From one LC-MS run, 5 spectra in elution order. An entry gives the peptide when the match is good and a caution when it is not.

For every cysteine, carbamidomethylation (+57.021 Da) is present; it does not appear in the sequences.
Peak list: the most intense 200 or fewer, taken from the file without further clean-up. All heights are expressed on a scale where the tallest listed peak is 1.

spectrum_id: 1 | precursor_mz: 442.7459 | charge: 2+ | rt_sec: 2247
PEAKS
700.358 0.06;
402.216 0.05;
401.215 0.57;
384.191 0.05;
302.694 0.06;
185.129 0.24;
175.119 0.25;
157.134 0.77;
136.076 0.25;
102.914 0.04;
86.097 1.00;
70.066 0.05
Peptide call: AILADPER
Probability: 0.60
Could also be: none of these (confidence 0.40)
Assigned peaks:
* 86.097 = imm L/I
* 157.134 = a2
* 401.215 = y3
* 175.119 = y1
* 185.129 = b2
* 700.358 = y6
* 384.191 = y3-NH3
* 70.066 = imm P
* 402.216 = y3 iso1

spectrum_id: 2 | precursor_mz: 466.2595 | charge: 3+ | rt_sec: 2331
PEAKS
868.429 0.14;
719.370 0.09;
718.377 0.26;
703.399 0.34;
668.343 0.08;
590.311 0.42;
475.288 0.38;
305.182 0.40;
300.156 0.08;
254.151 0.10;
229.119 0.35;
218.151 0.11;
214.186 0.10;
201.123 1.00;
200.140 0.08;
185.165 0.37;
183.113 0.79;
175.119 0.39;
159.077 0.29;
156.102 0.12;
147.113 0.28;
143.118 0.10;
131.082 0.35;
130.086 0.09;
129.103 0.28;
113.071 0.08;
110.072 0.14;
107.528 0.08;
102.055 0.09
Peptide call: no peptide assigned

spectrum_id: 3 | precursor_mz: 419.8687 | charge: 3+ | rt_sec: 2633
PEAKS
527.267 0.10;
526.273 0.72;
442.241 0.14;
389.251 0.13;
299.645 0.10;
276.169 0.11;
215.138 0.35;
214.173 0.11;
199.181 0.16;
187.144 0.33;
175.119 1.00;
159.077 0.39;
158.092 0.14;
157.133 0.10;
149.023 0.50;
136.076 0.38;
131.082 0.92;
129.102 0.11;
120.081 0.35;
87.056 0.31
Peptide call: not identified

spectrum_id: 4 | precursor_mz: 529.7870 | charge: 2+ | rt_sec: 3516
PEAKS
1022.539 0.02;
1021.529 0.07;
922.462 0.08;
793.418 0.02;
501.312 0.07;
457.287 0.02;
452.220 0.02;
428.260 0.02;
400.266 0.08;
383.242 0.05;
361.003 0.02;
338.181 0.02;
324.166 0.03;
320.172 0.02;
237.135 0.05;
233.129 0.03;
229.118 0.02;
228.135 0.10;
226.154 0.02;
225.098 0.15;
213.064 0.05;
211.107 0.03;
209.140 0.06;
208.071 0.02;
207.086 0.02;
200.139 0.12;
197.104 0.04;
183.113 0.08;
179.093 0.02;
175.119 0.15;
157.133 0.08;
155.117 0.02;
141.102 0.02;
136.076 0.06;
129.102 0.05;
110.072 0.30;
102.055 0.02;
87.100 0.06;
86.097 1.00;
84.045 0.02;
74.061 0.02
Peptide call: none found

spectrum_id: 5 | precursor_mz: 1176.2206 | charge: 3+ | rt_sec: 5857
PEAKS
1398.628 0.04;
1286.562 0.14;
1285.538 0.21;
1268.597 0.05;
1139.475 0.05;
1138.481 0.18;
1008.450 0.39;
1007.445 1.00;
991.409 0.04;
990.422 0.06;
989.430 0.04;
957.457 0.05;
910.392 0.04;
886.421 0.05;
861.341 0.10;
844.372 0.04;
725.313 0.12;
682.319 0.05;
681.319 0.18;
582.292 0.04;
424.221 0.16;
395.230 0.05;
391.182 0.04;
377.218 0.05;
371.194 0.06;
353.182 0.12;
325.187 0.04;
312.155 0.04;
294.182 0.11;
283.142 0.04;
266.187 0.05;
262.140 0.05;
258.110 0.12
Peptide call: unknown

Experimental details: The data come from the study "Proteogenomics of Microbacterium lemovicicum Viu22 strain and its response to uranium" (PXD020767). The origin of the sample is Microbacterium sp. LEw-1055. Sample conditions: strain: Viu22. The digesting enzyme was trypsin. Spectra were acquired on Q Exactive HF.